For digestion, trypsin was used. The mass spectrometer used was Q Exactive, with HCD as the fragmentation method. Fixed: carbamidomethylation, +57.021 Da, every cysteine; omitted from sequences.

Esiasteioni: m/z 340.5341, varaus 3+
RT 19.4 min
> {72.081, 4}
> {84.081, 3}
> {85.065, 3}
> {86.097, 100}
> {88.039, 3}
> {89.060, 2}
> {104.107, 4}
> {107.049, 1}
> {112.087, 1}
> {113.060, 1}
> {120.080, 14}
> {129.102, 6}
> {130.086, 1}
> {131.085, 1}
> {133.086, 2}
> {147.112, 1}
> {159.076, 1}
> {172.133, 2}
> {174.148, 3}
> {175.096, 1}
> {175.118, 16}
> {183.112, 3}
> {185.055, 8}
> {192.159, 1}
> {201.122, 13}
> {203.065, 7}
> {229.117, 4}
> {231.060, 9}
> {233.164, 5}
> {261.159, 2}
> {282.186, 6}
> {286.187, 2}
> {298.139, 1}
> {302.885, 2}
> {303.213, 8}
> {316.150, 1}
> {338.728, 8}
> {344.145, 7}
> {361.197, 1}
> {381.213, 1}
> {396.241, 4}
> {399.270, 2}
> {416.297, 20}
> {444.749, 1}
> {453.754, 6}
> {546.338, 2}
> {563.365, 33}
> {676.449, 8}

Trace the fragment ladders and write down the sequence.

The neutral mass of the precursor (m/z 340.5341, 3+) is 1018.580 Da.

y ladder (C-terminus first), start = water + proton (19.018):
y1 175.118: +156.100 = R
y2 303.213: +128.095 = K
y3 416.297: +113.084 = L/I
y4 563.365: +147.068 = F
y5 676.449: +113.084 = L/I
From the last y ion up to MH+: 343.14 = a gap of unknown composition

b ladder, starting at 1.007 for a proton, read from the N-terminus:
b2 229.117: +228.110 = maybe D + L/I, or E + V, or M + P; order not shown
b3 344.145: +115.028 = D

Result: [gap 228.110]DLFLKR, incomplete where a mass is shown. Any L could be I.

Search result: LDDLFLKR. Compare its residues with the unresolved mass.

The gap of 228.110 is LD, calculated 228.111.
Whole peptide: calculated 1018.581 Da, measured 1018.580.

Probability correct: 0.99
Marked peaks:
86.097 → imm(L/I)
563.365 → y(4)
416.297 → y(3)
175.118 → y(1)
120.080 → imm(F)
201.122 → a(2)
231.060 → int(DD)
338.728 → y(5)²⁺
676.449 → y(5)
303.213 → y(2)
203.065 → int(DD-CO)
344.145 → b(3)
453.754 → y(7)²⁺
282.186 → y(4)²⁺
233.164 → int(LF-CO)
396.241 → y(6)²⁺
229.117 → b(2)
88.039 → imm(D)
84.081 → imm(K-NH3)
286.187 → y(2)-NH3
546.338 → y(4)-NH3
261.159 → int(LF)
399.270 → y(3)-NH3
316.150 → a(3)
444.749 → y(7)-H2O²⁺
112.087 → imm(R-NH3)